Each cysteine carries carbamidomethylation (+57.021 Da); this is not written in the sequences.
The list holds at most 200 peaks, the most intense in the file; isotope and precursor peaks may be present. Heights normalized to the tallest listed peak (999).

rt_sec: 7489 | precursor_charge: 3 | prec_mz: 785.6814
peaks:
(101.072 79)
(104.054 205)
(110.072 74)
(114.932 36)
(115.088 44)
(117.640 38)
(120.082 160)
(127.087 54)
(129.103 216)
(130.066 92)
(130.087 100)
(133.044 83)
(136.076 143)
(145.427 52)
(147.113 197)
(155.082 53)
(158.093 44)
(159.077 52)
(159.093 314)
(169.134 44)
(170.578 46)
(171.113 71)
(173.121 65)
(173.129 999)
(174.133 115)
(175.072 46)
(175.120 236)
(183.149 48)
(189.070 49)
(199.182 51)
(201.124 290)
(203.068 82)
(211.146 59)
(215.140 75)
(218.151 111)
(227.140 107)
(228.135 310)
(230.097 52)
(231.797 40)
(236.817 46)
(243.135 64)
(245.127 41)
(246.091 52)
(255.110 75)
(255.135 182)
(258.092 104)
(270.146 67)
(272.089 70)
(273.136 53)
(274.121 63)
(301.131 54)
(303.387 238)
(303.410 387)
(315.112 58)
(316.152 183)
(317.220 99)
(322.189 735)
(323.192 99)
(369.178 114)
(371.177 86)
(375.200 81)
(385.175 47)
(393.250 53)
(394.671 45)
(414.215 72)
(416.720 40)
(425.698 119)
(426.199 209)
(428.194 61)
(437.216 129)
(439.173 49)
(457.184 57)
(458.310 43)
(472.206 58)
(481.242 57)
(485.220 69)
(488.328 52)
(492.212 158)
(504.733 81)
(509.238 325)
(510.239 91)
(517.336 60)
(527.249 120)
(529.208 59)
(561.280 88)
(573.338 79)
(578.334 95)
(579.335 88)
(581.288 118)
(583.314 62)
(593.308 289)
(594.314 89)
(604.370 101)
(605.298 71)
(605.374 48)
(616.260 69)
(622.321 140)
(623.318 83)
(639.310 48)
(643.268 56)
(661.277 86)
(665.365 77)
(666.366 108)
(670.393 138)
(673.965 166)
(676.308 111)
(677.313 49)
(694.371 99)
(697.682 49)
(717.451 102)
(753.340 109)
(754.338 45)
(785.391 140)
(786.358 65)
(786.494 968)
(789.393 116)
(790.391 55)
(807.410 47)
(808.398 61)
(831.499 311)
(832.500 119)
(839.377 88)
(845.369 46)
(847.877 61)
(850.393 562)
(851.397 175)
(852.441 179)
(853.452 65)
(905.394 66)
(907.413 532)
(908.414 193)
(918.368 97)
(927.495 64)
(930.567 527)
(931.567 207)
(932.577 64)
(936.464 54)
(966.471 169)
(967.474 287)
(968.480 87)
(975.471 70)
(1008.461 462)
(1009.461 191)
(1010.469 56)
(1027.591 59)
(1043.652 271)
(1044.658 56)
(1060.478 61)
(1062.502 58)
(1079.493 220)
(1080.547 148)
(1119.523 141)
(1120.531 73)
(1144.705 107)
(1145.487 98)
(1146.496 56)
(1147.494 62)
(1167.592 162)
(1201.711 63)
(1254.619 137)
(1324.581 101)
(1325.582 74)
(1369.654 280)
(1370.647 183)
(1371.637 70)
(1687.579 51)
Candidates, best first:
* INWSCPCLGGMATGPCGVDFR, 99%
Mods: only the fixed ones
Molecular formula: C99H151N29O30S4
Monoisotopic mass: 2354.0064 Da
Precursor mass error: +6.8 ppm
Share of listed intensity explained: 31%
Backbone bonds with an ion: 15 of 20
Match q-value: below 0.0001
Protein match: GEO12235p1 (Mia40, Q9VAA6)
Species: Drosophila melanogaster
Precursor neutral mass: 2354.022 Da
Fragment assignments:
m/z 104.054: immonium M
m/z 120.082: immonium F
m/z 133.044: immonium C(cam)
m/z 158.093: y(1)-NH3
m/z 159.093: immonium W
m/z 175.120: y(1)
m/z 228.135: b(2)
m/z 246.091: int GGM
m/z 315.112: int GPC
m/z 322.189: y(2)
m/z 323.192: y(2) M+1
m/z 371.177: int PCL
m/z 414.215: b(3)
m/z 425.698: y(7)^2
m/z 437.216: y(3)
m/z 485.220: int PCLGG
m/z 504.733: y(9)^2
m/z 529.208: int PCGVD
m/z 593.308: y(5)
m/z 594.314: y(5) M+1
m/z 616.260: int PCLGGM
m/z 643.268: b(5)-H2O
m/z 661.277: b(5)
m/z 753.340: y(6)
m/z 754.338: y(6) M+1
m/z 839.377: y(16)-NH3^2
m/z 847.877: y(16)^2
m/z 850.393: y(7)
m/z 851.397: y(7) M+1
m/z 907.413: y(8)
m/z 908.414: y(8) M+1
m/z 918.368: b(7)
m/z 1008.461: y(9)
m/z 1009.461: y(9) M+1
m/z 1010.469: y(9) M+2
m/z 1079.493: y(10)
m/z 1145.487: b(10)
m/z 1146.496: b(10) M+1
m/z 1147.494: b(10) M+2
m/z 1324.581: y(13)
m/z 1325.582: y(13) M+1
Looks chimeric with: SIDSSLDWSANFVK, 2+, precursor 784.89. Ions: y(1) 147.113, b(2) 201.124, b(3) 316.152, y(3) 393.250, y(5) 578.334, y(6) 665.365, y(8) 966.471

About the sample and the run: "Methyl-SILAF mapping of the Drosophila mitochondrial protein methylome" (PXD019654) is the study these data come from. The sample was sourced from Drosophila melanogaster. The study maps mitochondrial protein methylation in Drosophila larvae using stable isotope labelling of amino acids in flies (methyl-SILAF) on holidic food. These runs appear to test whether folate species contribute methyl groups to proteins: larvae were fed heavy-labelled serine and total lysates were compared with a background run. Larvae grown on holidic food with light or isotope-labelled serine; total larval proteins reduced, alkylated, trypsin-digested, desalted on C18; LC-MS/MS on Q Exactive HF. Enzyme used for proteolysis: trypsin. MS/MS fragmentation: HCD.